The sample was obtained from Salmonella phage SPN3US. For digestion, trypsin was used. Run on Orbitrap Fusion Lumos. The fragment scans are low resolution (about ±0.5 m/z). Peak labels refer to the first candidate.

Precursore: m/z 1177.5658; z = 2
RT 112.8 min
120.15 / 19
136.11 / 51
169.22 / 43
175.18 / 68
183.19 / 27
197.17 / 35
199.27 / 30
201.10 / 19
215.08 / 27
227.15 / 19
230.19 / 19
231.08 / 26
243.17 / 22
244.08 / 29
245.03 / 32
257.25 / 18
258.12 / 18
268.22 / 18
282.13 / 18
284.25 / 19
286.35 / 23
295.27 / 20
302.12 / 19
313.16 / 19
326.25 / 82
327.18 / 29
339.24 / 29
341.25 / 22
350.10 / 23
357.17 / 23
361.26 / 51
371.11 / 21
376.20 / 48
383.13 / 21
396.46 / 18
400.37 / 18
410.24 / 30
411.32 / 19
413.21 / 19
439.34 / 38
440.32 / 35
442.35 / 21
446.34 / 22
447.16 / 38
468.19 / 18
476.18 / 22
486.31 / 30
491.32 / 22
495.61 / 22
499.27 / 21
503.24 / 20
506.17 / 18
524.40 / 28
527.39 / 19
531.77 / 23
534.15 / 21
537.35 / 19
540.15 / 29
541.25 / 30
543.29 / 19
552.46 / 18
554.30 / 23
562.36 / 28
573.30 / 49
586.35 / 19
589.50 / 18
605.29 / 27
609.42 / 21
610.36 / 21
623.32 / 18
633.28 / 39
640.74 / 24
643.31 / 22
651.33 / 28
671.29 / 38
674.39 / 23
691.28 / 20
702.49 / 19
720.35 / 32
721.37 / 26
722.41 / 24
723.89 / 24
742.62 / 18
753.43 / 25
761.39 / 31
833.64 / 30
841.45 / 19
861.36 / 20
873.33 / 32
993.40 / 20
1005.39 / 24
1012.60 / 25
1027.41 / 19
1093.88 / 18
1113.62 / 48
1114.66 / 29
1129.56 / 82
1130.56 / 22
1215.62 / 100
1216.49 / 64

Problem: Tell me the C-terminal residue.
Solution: That is arginine (R).

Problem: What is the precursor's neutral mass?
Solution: (m/z − 1.00728) × 2 = 2353.117 Da.

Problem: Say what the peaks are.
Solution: 120.15 [immonium F]; 136.11 [immonium Y]; 175.18 [y1]; 231.08 [b2]; 361.26 [y3]; 376.20 [b3-18]; 447.16 [b4-18]; 476.18 [y4]; 562.36 [b5-18]; 573.30 [y5]; 623.32 [a6]; 633.28 [b6-18]; 651.33 [b6]; 720.35 [y6]; 861.36 [b8-18]; 1005.39 [y9]; 1215.62 [y11]; 1216.49 [y11 isotope]

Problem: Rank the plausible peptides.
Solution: ETYADAVEFLPLGDLFPDADR 0.99

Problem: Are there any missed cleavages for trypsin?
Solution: No missed sites.